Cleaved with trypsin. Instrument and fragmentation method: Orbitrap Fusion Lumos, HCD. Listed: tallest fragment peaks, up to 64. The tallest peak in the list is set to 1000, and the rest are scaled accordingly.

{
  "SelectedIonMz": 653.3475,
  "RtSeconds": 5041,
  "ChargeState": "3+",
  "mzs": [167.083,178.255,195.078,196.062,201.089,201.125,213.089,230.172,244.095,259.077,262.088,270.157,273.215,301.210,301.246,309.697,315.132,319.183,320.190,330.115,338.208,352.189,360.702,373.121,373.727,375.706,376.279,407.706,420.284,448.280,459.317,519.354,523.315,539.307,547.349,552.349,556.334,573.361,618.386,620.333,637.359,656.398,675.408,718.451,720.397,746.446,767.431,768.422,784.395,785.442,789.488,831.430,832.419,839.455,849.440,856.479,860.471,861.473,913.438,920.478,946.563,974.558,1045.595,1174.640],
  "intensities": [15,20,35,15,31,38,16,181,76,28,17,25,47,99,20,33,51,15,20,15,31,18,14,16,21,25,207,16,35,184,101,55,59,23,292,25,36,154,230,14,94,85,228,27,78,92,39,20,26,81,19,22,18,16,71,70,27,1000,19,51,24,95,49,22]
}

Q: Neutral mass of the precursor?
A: That works out to 1957.021 Da: (m/z − 1.00728) × 3.

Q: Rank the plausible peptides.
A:
1) [TMT6plex]-AFVAGADIAEM[Oxidation]NM[Oxidation]K[TMT6plex], probability 0.99

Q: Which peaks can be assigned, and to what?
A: b(7) 861.473, b(3) 547.349, b(4) 618.386, b(5) 675.408, y(1) 376.279, b(2) 448.280, tag ion 230.172, y(3)-CH4SO 573.361, y(2)-CH4SO 459.317, b(1) 301.210, b(8) 974.558, y(3) 637.359, b(6) 746.446, y(4)-CH4SO 720.397, int GAD 244.095, y(5)-CH4SO 849.440, y(2) 523.315, a(3) 519.354, y(6)-CH4SO 920.478, int AGAD 315.132, b(9) 1045.595, a(1) 273.215, a(2) 420.284, int AE 201.089, a(6) 718.451, y(4) 784.395, a(8) 946.563, b(10) 1174.640, y(5) 913.438, int M[Oxidation]N 262.088, y(3)^2+ 319.183, y(3)-NH3 620.333

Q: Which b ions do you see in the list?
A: b1, b2, b3, b4, b5, b6, b7, b8, b9 and b10.

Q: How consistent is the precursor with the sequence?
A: The calculated value is m/z 653.3424, and the resulting error is +7.8 ppm.

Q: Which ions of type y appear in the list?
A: y1, y2, y3, y4 and y5.